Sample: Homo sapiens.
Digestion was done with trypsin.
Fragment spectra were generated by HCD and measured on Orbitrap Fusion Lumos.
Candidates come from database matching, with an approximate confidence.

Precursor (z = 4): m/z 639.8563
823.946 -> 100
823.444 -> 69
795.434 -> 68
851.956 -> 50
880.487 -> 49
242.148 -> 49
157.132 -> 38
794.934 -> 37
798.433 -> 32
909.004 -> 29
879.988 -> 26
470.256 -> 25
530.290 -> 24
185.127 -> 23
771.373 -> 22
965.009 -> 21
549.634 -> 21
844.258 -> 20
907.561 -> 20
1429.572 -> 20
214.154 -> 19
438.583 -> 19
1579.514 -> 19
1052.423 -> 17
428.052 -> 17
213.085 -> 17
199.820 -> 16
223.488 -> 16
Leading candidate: [Carbamidomethyl]-ALLDSLQLGPDSLTVHLIHEVTK - 0.30; alternatively none of these - 0.70
Peaks accounted for:
823.946,y15++ 13C
823.444,y15++
795.434,y14++ 13C
880.487,y16++ 13C
242.148,b2
794.934,y14++
798.433,b7
879.988,y16++
470.256,b4
530.290,y14+++
214.154,a2